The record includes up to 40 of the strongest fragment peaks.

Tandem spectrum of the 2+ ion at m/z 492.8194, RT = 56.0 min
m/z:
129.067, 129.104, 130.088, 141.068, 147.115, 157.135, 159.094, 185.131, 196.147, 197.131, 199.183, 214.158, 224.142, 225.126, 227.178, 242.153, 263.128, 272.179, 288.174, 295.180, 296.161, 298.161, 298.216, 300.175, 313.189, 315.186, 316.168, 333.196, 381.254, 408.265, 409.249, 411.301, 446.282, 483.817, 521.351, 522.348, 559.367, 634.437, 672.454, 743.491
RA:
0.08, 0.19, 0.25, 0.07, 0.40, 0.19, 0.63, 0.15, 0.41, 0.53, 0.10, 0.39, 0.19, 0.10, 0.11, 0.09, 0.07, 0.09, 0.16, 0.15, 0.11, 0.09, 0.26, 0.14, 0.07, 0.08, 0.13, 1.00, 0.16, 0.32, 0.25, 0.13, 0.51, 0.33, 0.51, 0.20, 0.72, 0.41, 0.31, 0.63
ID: QLALLLWK - 99%
Molecular formula: C49H81N11O10
Bond coverage: 6 of 7
Order not fixed by the main ion series: Q1-L2
Peaks accounted for:
y1-H2O 129.10
y1-NH3 130.09
y1 147.12
internal LA-CO 157.14
imm. W 159.09
internal LA 185.13
internal LL-CO 199.18
a2 214.16
b2-H2O 224.14
b2-NH3 225.13
internal LL 227.18
b2 242.15
internal LW-CO 272.18
b3-H2O 295.18
b3-NH3 296.16
internal LAL 298.22
internal LW 300.18
b3 313.19
y2-H2O 315.19
y2-NH3 316.17
y2 333.20
b4-H2O 408.27
b4-NH3 409.25
internal LALL 411.30
y3 446.28
parent-H2O^2 483.82
b5-H2O 521.35
y4 559.37
b6-H2O 634.44
y5 672.45
y6 743.49

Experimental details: Organism: Homo sapiens. The peptides come from proteins digested with trypsin. For these spectra the fragmentation method was HCD.